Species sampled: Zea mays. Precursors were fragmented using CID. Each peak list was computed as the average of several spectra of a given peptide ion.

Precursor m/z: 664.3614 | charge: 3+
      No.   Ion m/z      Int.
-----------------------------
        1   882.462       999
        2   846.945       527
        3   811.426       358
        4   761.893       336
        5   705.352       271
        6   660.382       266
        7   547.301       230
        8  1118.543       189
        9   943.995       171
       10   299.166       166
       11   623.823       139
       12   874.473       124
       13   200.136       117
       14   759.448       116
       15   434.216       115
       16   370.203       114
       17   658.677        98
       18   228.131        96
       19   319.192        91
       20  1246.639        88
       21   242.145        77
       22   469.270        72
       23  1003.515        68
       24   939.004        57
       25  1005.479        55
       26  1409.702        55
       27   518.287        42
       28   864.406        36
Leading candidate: NLAAVIYKDEDVIIDTAK
Assignment confidence: very high
Close rivals: -
Chemical formula: C89H147N21O30; Theoretical neutral mass: 1990.0623 Da; Backbone bonds with an ion: 15 of 17; Order taken from the database: T16-K18
Ion assignments: 882.46 (y16++) | 846.95 (y15++) | 811.43 (y14++) | 761.89 (y13++) | 705.35 (y12++) | 660.38 (y6) | 547.30 (y5) | 1118.54 (y10) | 299.17 (b3) | 623.82 (y11++) | 874.47 (y8) | 200.14 (a2) | 759.45 (y7) | 434.22 (y4) | 370.20 (b4) | 658.68 (precursor-NH3+++) | 228.13 (b2) | 319.19 (y3) | 1246.64 (y11) | 242.15 (internal AAV) | 469.27 (b5) | 1003.52 (y9) | 939.00 (y17++) | 1409.70 (y12)